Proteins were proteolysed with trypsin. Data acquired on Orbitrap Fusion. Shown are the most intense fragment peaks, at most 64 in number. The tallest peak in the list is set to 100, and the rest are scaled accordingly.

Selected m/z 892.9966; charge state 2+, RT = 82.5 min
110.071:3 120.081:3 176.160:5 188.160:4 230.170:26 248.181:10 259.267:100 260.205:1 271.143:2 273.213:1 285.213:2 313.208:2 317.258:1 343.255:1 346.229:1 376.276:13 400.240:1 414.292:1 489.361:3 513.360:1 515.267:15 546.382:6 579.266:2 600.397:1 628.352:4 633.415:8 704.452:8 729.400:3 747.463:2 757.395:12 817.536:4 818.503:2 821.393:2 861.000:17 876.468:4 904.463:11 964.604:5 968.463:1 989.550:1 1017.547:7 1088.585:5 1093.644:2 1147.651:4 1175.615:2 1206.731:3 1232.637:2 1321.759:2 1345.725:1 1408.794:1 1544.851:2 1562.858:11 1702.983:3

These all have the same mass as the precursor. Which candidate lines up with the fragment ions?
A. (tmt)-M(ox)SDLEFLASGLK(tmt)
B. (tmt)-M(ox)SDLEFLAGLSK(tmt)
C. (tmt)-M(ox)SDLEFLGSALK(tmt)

(A)
Count the b and y ions that match: 14 for A, 12 for B and 12 for C.

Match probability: 0.99
Annotation: imm(F) at 120.081 | whole tag at 230.170 | y(1) at 376.276 | b(2)-CH4SO at 400.240 | y(2) at 489.361 | b(3)-CH4SO at 515.267 | y(3) at 546.382 | b(3) at 579.266 | b(4)-CH4SO at 628.352 | y(4) at 633.415 | y(5) at 704.452 | b(5)-CH4SO at 757.395 | y(6) at 817.536 | b(5) at 821.393 | precursor-CH4SO^2 at 861.000 | b(6)-CH4SO at 904.463 | y(7) at 964.604 | b(6) at 968.463 | b(7)-CH4SO at 1017.547 | b(8)-CH4SO at 1088.585 | y(8) at 1093.644 | b(9)-CH4SO at 1175.615 | y(9) at 1206.731 | b(10)-CH4SO at 1232.637 | y(10) at 1321.759 | b(11)-CH4SO at 1345.725 | y(11) at 1408.794